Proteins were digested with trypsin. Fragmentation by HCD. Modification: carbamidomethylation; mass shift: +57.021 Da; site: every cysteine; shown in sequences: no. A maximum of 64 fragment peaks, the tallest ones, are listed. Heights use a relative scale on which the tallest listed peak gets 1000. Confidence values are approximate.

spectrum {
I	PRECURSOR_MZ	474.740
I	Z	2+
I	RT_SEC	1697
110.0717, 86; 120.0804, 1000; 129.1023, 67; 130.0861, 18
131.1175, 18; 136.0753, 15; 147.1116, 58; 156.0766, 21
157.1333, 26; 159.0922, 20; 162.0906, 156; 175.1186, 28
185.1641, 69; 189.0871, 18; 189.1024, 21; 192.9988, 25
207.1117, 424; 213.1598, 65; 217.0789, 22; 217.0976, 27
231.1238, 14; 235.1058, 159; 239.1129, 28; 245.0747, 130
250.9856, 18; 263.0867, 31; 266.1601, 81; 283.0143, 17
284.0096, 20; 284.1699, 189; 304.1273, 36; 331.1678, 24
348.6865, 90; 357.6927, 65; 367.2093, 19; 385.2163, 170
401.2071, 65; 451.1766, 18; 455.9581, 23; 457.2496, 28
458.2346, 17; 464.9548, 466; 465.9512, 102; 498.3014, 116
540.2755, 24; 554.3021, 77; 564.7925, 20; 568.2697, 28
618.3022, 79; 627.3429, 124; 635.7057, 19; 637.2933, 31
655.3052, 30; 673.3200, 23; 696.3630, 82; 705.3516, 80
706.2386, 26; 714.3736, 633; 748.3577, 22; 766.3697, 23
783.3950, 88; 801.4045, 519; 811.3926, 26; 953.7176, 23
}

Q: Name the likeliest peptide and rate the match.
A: FSSEITHK (confidence 99%)

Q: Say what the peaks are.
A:
- 110.0717: imm. H
- 120.0804: imm. F
- 129.1023: y1-H2O
- 130.0861: y1-NH3
- 147.1116: y1
- 189.0871: int(SE-CO)
- 207.1117: a2
- 217.0789: int(SE)
- 217.0976: b2-H2O
- 235.1058: b2
- 239.1129: int(TH)
- 266.1601: y2-H2O
- 284.1699: y2
- 304.1273: b3-H2O
- 348.6865: y6-H2O(2+)
- 357.6927: y6(2+)
- 367.2093: y3-H2O
- 385.2163: y3
- 401.2071: y7(2+)
- 451.1766: b4
- 498.3014: y4
- 627.3429: y5
- 696.3630: y6-H2O
- 714.3736: y6
- 783.3950: y7-H2O
- 801.4045: y7

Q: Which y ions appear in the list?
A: y1, y2, y3, y4, y5, y6 and y7.